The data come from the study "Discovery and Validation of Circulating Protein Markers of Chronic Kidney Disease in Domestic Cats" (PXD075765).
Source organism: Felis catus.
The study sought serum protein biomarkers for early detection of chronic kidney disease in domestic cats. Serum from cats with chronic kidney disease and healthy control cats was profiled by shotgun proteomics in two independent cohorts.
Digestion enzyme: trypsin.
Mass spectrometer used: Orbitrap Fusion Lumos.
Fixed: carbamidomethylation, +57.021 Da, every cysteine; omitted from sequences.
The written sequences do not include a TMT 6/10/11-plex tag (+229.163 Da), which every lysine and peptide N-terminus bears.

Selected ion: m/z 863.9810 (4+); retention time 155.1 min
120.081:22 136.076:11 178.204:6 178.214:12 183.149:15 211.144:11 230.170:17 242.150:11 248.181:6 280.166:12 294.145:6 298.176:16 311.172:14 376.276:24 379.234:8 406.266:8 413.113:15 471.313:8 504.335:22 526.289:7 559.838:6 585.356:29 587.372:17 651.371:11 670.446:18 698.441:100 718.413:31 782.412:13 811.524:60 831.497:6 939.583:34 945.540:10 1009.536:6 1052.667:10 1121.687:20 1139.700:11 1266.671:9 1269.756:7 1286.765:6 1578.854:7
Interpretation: LQGGLIQLSFPLSVEPTLGTYNIMM(+15.99)QK
Estimated probability: 0.95
Other possibilities: none in contention
Mods: oxidation on M25 | Elemental formula: C151[13C]8H260N34[15N]2O44S2 | Monoisotopic mass: 3451.8865 Da | Mass error: +2.4 ppm | Backbone bonds with an ion: 13 of 26 | Residues the ladder does not order: L1-Q2, P11-Y21, N22-I23
Matched peaks: 120.081 = immonium F | 136.076 = immonium Y | 183.149 = int PL-CO | 211.144 = int PL | 230.170 = tag ion | 242.150 = int IQ | 280.166 = int PLS-H2O | 298.176 = int PLS | 376.276 = y1 | 471.313 = b2 | 504.335 = y2 | 526.289 = int PLSVE | 585.356 = b4 | 587.372 = y3-CH4SO | 651.371 = y3 | 670.446 = a5 | 698.441 = b5 | 718.413 = y4-CH4SO | 782.412 = y4 | 811.524 = b6 | 831.497 = y5-CH4SO | 939.583 = b7 | 945.540 = y6-CH4SO | 1009.536 = y6 | 1052.667 = b8 | 1121.687 = b9-H2O | 1139.700 = b9 | 1266.671 = y9-CH4SO | 1286.765 = b10